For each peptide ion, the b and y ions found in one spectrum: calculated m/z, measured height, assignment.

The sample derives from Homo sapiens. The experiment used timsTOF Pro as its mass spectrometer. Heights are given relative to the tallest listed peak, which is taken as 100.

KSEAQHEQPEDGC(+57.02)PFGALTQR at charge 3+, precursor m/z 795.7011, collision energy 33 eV
525.263 [78] (y9++)
582.768 [100] (b10++)
588.346 [13] (y5)
645.368 [76] (y6)
668.792 [97] (b12++)
724.335 [75] (y13++)
748.807 [54] (b13++)
792.436 [47] (y7)
810.374 [72] (b7)
889.489 [59] (y8)
938.433 [72] (b8)
1106.541 [26] (y10)
1336.576 [26] (b12)

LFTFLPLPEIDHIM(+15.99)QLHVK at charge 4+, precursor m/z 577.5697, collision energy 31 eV
246.181 [26] (y2)
261.160 [100] (b2)
362.207 [60] (b3)
383.240 [26] (y3)
442.755 [18] (y7++)
496.324 [40] (y4)
509.276 [32] (b4)
568.798 [19] (y9++)
622.360 [31] (b5)
624.383 [27] (y5)
625.340 [11] (y10++)
689.861 [35] (y11++)
719.413 [38] (b6)
738.387 [32] (y12++)
771.418 [19] (y6)
843.456 [21] (y14++)
884.502 [18] (y7)
1021.561 [24] (y8)
1136.588 [14] (y9)
1249.672 [23] (y10)

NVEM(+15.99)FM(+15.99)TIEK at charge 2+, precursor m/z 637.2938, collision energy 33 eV
214.119 [35] (b2)
276.155 [33] (y2)
343.161 [40] (b3)
389.239 [44] (y3)
490.197 [8] (b4)
490.287 [34] (y4)
637.265 [53] (b5)
637.323 [63] (y5)
784.300 [18] (b6)
784.391 [68] (y6)
885.348 [39] (b7)
931.426 [74] (y7)
1060.469 [100] (y8)
1159.537 [19] (y9)

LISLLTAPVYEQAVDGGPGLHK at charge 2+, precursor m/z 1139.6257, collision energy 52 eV
227.175 [26] (b2)
284.172 [90] (y2)
314.207 [52] (b3)
397.256 [82] (y3)
427.292 [100] (b4)
540.376 [73] (b5)
551.330 [74] (y5)
608.352 [69] (y6)
641.423 [73] (b6)
665.373 [12] (y7)
712.460 [40] (b7)
780.400 [81] (y8)
879.468 [59] (y9)
950.505 [56] (y10)
1078.564 [30] (y11)
1207.607 [58] (y12)
1370.670 [42] (y13)
1469.738 [26] (y14)
1566.791 [25] (y15)
1637.828 [41] (y16)

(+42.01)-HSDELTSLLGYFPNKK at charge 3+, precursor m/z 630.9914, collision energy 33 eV
275.208 [38] (y2)
317.190 [70] (y5++)
382.136 [41] (b3)
389.251 [43] (y3)
398.721 [56] (y6++)
463.217 [37] (b8++)
483.774 [30] (y8++)
486.303 [100] (y4)
511.178 [56] (b4)
519.759 [36] (b9++)
540.316 [27] (y9++)
583.832 [49] (y10++)
624.262 [42] (b5)
633.372 [47] (y5)
634.356 [19] (y11++)
725.310 [20] (b6)
796.435 [51] (y6)
812.342 [80] (b7)
853.457 [77] (y7)
856.449 [21] (y15++)
925.426 [35] (b8)
966.541 [25] (y8)
1038.510 [23] (b9)
1079.625 [20] (y9)
1095.532 [22] (b10)
1166.657 [14] (y10)

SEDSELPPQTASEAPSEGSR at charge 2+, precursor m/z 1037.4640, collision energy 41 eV
548.183 [62] (b5)
632.300 [66] (y6)
661.268 [100] (b6)
758.320 [83] (b7)
832.380 [25] (y8)
919.412 [25] (y9)
983.432 [61] (b9)
990.449 [48] (y10)
1413.661 [12] (y14)

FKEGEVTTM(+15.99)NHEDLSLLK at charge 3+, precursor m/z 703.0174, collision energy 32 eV
260.197 [43] (y2)
276.171 [67] (b2)
373.281 [48] (y3)
405.213 [47] (b3)
460.313 [19] (y4)
462.235 [32] (b4)
477.766 [58] (y8++)
534.788 [7] (y9++)
573.397 [32] (y5)
591.277 [20] (b5)
645.793 [37] (b11++)
658.829 [28] (y11++)
688.424 [39] (y6)
690.346 [34] (b6)
709.353 [34] (y12++)
758.887 [41] (y13++)
767.828 [32] (b13++)
817.467 [34] (y7)
823.409 [73] (y14++)
851.919 [28] (y15++)
867.886 [37] (b15++)
892.441 [21] (b8)
916.441 [100] (y16++)
924.428 [44] (b16++)
954.525 [20] (y8)
980.488 [66] (y17++)
980.970 [34] (b17++)
1068.568 [15] (y9)
1153.519 [16] (b10)

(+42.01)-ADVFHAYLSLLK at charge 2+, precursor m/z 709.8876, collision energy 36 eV
229.082 [80] (b2)
260.197 [50] (y2)
328.150 [47] (b3)
373.281 [40] (y3)
460.313 [100] (y4)
573.397 [41] (y5)
612.278 [71] (b5)
683.315 [90] (b6)
736.460 [48] (y6)
807.497 [52] (y7)
846.378 [81] (b7)
944.556 [66] (y8)
959.462 [62] (b8)
1046.494 [35] (b9)
1091.625 [44] (y9)
1190.693 [34] (y10)
1272.662 [39] (b11)
1305.720 [30] (y11)

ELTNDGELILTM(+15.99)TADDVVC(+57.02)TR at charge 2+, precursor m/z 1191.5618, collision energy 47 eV
243.134 [59] (b2)
276.167 [53] (y2)
344.182 [20] (b3)
436.197 [100] (y3)
458.225 [54] (b4)
535.266 [41] (y4)
573.251 [21] (b5)
630.273 [47] (b6)
634.334 [65] (y5)
749.361 [31] (y6)
759.316 [50] (b7)
864.388 [17] (y7)
872.400 [59] (b8)
935.425 [46] (y8)
985.484 [54] (b9)
1036.473 [50] (y9)
1098.568 [68] (b10)
1183.508 [29] (y10)
1199.615 [50] (b11)
1284.556 [24] (y11)
1346.651 [16] (b12)
1397.640 [17] (y12)
1510.724 [23] (y13)

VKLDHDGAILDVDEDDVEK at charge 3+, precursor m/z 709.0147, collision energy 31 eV
375.224 [13] (y3)
383.198 [29] (b7++)
418.717 [22] (b8++)
474.711 [50] (y8++)
475.259 [100] (b9++)
490.251 [20] (y4)
531.801 [30] (b10++)
532.225 [26] (y9++)
588.767 [35] (y10++)
589.314 [21] (b11++)
605.278 [14] (y5)
638.848 [42] (b12++)
696.362 [32] (b13++)
708.367 [23] (b6)
709.338 [29] (y13++)
734.320 [38] (y6)
760.883 [34] (b14++)
818.397 [24] (b15++)
836.426 [9] (b8)
849.347 [31] (y7)
875.910 [29] (b16++)
948.416 [18] (y8)
949.437 [14] (y17++)
949.510 [18] (b9)
1062.594 [9] (b10)
1063.443 [29] (y9)
1176.527 [21] (y10)
1177.621 [4] (b11)

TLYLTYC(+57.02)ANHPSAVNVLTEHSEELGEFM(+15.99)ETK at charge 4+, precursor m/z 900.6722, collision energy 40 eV
215.139 [20] (b2)
248.160 [7] (y2)
378.202 [61] (b3)
491.286 [39] (b4)
592.334 [43] (b5)
619.287 [37] (b10++)
658.290 [37] (y11++)
671.307 [100] (y5)
800.349 [36] (y6)
841.864 [56] (y14++)
853.404 [35] (b15++)
857.371 [36] (y7)
898.406 [19] (y15++)
902.938 [49] (b16++)
970.455 [15] (y8)
1004.962 [67] (y17++)
1054.496 [25] (y18++)
1074.525 [7] (b19++)
1099.498 [39] (y9)
1182.057 [21] (y21++)

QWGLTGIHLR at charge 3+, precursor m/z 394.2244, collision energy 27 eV
213.135 [53] (y3++)
288.203 [63] (y2)
425.262 [85] (y3)
538.346 [18] (y4)
595.367 [66] (y5)
696.415 [100] (y6)
809.499 [33] (y7)

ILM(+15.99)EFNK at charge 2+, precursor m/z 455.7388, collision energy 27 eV
227.175 [15] (b2)
261.156 [37] (y2)
374.211 [28] (b3)
408.224 [59] (y3)
503.253 [29] (b4)
537.267 [79] (y4)
684.302 [100] (y5)
797.386 [71] (y6)

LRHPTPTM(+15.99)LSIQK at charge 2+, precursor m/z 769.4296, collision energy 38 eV
275.171 [100] (y2)
388.255 [19] (y3)
407.251 [35] (b3)
475.287 [44] (y4)
588.372 [16] (y5)
605.352 [39] (b5)
803.452 [40] (b7)
933.507 [30] (y8)
950.488 [24] (b8)
1034.555 [27] (y9)
1131.608 [20] (y10)